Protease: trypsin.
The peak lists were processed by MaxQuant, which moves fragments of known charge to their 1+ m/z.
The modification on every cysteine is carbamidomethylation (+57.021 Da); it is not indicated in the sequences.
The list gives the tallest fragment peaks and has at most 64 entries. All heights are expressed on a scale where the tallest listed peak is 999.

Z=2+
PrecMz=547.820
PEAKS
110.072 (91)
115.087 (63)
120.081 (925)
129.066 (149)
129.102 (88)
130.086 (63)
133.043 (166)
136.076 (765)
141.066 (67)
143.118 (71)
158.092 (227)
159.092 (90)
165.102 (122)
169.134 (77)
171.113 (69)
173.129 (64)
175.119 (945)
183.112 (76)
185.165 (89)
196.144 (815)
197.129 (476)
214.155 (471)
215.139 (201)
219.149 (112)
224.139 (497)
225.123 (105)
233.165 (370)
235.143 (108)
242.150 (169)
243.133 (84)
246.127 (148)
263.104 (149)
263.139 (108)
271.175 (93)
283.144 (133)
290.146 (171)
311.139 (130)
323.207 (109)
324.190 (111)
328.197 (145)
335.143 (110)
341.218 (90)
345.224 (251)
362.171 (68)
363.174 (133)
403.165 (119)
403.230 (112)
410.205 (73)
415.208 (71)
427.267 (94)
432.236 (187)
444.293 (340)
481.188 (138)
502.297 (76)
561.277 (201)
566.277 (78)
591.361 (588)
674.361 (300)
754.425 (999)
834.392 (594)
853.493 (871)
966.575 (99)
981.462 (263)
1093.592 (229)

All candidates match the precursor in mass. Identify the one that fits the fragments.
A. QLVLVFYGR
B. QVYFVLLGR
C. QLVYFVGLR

(C)
Counting the matched b and y ions gives 6 for A, 3 for B and 9 for C.

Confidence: secure, 99%
Fragment matches:
mz,ion
754.425,y6
175.119,y1
120.081,Imm-F
853.493,y7
136.076,Imm-Y
591.361,y5
224.139,b2-H2O
214.155,a2
444.293,y4
345.224,y3
158.092,y1-NH3
242.150,b2
328.197,y3-NH3
283.144,int YF-CO
311.139,int YF
324.190,b3-NH3
323.207,b3-H2O
263.139,int VY
235.143,int VY-CO
225.123,b2-NH3
966.575,y8
427.267,y4-NH3
271.175,y2-NH3
341.218,b3
410.205,int VYF
143.118,int GL-CO
171.113,int GL